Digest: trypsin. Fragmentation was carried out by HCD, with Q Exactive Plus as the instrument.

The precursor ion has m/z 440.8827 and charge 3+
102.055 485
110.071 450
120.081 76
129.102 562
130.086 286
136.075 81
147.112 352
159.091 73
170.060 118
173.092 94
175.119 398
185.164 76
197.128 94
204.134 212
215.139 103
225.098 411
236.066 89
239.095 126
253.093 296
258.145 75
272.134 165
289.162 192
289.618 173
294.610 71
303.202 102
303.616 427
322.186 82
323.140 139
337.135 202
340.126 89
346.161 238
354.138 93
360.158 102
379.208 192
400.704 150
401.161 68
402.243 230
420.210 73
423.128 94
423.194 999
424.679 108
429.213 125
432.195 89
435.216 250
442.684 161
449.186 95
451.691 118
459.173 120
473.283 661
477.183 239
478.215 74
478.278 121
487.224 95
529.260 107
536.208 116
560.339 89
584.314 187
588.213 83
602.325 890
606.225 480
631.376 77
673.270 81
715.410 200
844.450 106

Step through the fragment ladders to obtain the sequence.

The precursor has m/z 440.8827 and charge 3+, which gives a neutral mass of 1319.626 Da.

Series: y; read from: C-terminus; start: water plus a proton (19.018):
y1 175.119: +156.101 = R
y2 289.162: +114.043 = N
y3 402.243: +113.081 = L/I
y4 473.283: +71.040 = A
y5 602.325: +129.042 = E
y6 715.410: +113.085 = L/I
y7 844.450: +129.040 = E
MH+ minus the last y ion: 476.18 = an unresolved gap

b series, N-terminal end first, starting from the mass of a proton (1.007):
b2 253.093: +252.086 = a gap, perhaps D + H
b3 340.126: +87.033 = S
b4 477.183: +137.057 = H
b5 606.225: +129.042 = E

Putting the steps together: (252.086 Da)SHELEALNR. This is not a full sequence. L is written for L/I.

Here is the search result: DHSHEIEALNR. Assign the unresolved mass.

252.086: DH, 252.086 by calculation
The whole peptide comes to 1319.622 Da, against 1319.626 measured.

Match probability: 99%
Annotated peaks:
ion	m/z
y5	602.325
y4	473.283
imm E	102.055
b5	606.225
imm H	110.071
b5^2+	303.616
a2	225.098
y1	175.119
b2	253.093
b4	477.183
y3	402.243
y6	715.410
y2	289.162
y5-H2O	584.314
y2-NH3	272.134
b4^2+	239.095
b4-H2O	459.173
b7^2+	424.679
y7	844.450
b6^2+	360.158
a4	449.186
internal-SHE	354.138
b3	340.126
b5-H2O	588.213
b5-H2O^2+	294.610